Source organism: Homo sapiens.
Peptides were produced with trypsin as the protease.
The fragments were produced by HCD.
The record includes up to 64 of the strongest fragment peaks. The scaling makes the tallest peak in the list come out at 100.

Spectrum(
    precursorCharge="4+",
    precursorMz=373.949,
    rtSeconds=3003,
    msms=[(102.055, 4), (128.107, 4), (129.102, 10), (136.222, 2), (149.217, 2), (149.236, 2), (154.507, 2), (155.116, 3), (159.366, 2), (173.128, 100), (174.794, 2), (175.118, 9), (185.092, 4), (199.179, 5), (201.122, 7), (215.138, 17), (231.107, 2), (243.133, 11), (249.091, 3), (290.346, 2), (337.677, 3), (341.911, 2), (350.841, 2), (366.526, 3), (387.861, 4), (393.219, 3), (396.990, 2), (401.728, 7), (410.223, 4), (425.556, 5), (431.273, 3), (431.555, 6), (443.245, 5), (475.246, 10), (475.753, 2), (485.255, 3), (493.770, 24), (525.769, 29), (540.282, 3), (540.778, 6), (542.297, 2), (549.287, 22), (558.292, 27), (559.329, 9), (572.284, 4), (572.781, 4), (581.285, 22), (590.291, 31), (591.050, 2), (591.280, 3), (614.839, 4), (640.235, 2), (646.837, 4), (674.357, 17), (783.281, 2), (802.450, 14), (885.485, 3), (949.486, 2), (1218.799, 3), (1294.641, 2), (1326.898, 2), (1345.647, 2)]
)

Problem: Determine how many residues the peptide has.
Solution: It has 12 residues.

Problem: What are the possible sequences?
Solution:
  SIIETM[Oxidation]KDQQKR | 99%

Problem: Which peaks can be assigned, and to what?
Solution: 175.12 y1, 431.27 y3, 559.33 y4, 674.36 y5, 337.68 y5(2+), 802.45 y6, 401.73 y6(2+), 949.49 y7, 475.25 y7(2+), 525.77 y8(2+), 590.29 y9(2+), 646.84 y10(2+), 431.56 y10(3+), 201.12 b2, 443.25 b4, 542.30 y4-NH3, 393.22 y6-NH3(2+), 885.49 y7-CH4SO, 493.77 y8-CH4SO(2+), 558.29 y9-CH4SO(2+), 581.29 y9-H2O(2+), 173.13 a2, 215.14 internal IE-CO, 243.13 internal IE, 249.09 internal TM[Oxidation], 102.06 E immonium

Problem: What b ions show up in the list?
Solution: b2 and b4.

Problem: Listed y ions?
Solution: y1, y3, y4, y5, y6, y7, y8, y9 and y10.

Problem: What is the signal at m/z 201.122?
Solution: m/z 201.122 is assigned as b2, that is, the first 2 residues (SI), charge 1+.